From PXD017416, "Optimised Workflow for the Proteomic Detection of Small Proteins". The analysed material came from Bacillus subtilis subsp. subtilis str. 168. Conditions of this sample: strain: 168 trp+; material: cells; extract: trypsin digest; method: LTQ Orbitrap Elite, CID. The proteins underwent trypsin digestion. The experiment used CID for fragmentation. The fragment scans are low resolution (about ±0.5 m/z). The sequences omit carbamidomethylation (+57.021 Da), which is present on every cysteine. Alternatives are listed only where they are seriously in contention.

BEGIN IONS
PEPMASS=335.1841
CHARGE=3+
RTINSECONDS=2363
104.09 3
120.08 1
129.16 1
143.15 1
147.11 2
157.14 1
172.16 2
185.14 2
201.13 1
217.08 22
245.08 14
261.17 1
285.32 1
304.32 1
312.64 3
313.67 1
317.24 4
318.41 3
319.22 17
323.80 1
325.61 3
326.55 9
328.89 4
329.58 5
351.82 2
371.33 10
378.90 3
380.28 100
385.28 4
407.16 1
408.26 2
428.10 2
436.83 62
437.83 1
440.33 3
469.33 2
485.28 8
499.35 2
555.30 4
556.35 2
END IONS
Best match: MLGFTHAVK
Confidence: 0.99
Lower-ranked matches: none
PTMs: none
Chemical formula: C46H74N12O11S
Mass error: -1.6 ppm
Backbone bonds with an ion: 6 of 8
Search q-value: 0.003
Measured neutral mass: 1002.530 Da
Fragment annotation:
m/z 147.11: y1
m/z 317.24: y3
m/z 555.30: y5
m/z 351.82: y6^2
m/z 380.28: y7^2
m/z 436.83: y8^2
m/z 245.08: b2
m/z 217.08: a2
m/z 556.35: y5 iso1